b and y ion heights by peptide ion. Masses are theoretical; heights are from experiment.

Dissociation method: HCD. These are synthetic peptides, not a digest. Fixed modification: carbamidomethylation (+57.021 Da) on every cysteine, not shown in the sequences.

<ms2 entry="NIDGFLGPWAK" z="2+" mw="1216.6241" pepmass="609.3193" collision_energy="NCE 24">
<MZ>147.113 218.150 228.134 343.161 400.183 501.282 547.251 552.298 558.303 660.335 671.388 717.357 818.456 875.477 990.504 1000.489 1071.526</MZ>
<i>3 3 25 9 3 7 5 4 25 5 17 1 6 23 100 1 1</i>
<assignment>"y1" "y2" "b2" "b3" "b4" "y4" "b5" "y10²⁺" "y5" "b6" "y6" "b7" "y7" "y8" "y9" "b9" "b10"</assignment>
</ms2>

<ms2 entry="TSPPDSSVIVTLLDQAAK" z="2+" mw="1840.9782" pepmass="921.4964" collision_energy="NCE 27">
<MZ>827.457 859.488 958.557 1071.641 1257.741 1556.853</MZ>
<i>100 3 2 4 1 3</i>
<assignment>"y16²⁺" "y8" "y9" "y10" "y12" "y15"</assignment>
</ms2>

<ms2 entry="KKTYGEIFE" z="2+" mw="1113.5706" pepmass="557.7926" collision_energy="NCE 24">
<MZ>148.060 257.197 261.158 295.129 358.245 408.213 410.732 484.266 521.308 578.330 594.277 707.372 757.340 820.456 858.388 967.525 986.483</MZ>
<i>53 6 7 100 4 6 17 59 6 2 2 16 3 93 2 35 7</i>
<assignment>"y1" "b2" "b4²⁺" "y2" "b3" "y3" "b7²⁺" "b8²⁺" "b4" "b5" "y5" "b6" "y6" "b7" "y7" "b8" "y8"</assignment>
</ms2>

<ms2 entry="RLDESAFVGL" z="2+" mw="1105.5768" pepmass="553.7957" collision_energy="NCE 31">
<MZ>132.102 189.123 288.192 385.219 410.203 514.262 601.294 672.331 819.400 918.468 975.489</MZ>
<i>18 41 6 4 1 1 3 47 100 36 19</i>
<assignment>"y1" "y2" "y3" "b3" "b7²⁺" "b4" "b5" "b6" "b7" "b8" "b9"</assignment>
</ms2>

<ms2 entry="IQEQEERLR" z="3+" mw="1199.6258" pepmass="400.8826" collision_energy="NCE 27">
<MZ>175.119 222.656 242.150 287.177 288.203 351.698 415.728 444.304 480.249 544.278</MZ>
<i>4 1 5 7 2 2 10 2 73 100</i>
<assignment>"y1" "y3²⁺" "b2" "y4²⁺" "y2" "y5²⁺" "y6²⁺" "y3" "y7²⁺" "y8²⁺"</assignment>
</ms2>

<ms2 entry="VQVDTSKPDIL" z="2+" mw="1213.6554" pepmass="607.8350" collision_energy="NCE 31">
<MZ>132.102 228.134 245.186 327.203 457.266 585.361 672.393 758.404 773.440 888.467 970.484 987.536</MZ>
<i>12 100 4 7 19 9 7 2 12 24 8 50</i>
<assignment>"y1" "b2" "y2" "b3" "y4" "y5" "y6" "b7" "y7" "y8" "b9" "y9"</assignment>
</ms2>